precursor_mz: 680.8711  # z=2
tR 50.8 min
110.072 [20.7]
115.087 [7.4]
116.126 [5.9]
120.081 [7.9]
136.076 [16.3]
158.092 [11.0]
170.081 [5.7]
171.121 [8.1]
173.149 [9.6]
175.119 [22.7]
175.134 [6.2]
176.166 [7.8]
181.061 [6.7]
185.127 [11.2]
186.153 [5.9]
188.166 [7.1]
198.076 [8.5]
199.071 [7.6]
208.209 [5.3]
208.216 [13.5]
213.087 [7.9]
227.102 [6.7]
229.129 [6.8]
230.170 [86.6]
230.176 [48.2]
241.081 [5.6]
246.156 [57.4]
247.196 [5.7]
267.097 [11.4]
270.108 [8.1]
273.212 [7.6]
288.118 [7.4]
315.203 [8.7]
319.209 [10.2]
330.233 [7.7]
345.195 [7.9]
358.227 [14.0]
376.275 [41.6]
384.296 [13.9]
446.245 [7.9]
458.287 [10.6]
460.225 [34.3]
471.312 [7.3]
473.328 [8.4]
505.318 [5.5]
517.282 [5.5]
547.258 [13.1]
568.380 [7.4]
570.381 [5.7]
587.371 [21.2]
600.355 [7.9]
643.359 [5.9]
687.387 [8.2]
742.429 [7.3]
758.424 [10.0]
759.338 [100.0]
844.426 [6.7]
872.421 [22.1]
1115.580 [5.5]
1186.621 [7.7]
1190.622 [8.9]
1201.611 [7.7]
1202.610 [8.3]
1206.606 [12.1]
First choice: [+229.1629]-QLESAIEDAR
P(correct): 0.99
Lower-ranked matches: none in contention
PTMs: a TMT 6/10/11-plex tag on the N-terminus | Formula: C54[13C]4H98N15[15N]O21 | Calculated monoisotopic mass: 1359.7197 Da | Mass error: +5.8 ppm | Backbone bonds with an ion: 7 of 9 | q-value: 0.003 | From protein: Outer dense fiber protein 2 (ODF2, Q5BJF6) | Stretches of unproven order: I6-D8
Interpreted peaks: 230.170 tag ion, 246.156 y2, 175.119 y1, 358.227 b1, 158.092 y1-NH3, 758.424 b5, 687.387 b4, 270.108 internal ESA-H2O, 600.355 b3, 1186.621 b9, 330.233 a1, 288.118 internal ESA, 471.312 b2, 229.129 y2-NH3, 1115.580 b8

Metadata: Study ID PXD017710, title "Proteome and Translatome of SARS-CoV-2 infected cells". Taxon: Homo sapiens. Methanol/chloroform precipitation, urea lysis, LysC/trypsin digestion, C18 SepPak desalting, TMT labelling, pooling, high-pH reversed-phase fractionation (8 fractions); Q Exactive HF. Conditions of this sample: run type: fraction series; material: cells; fraction: 1. Protease used: trypsin. Fragmentation: HCD; instrument: Q Exactive HF.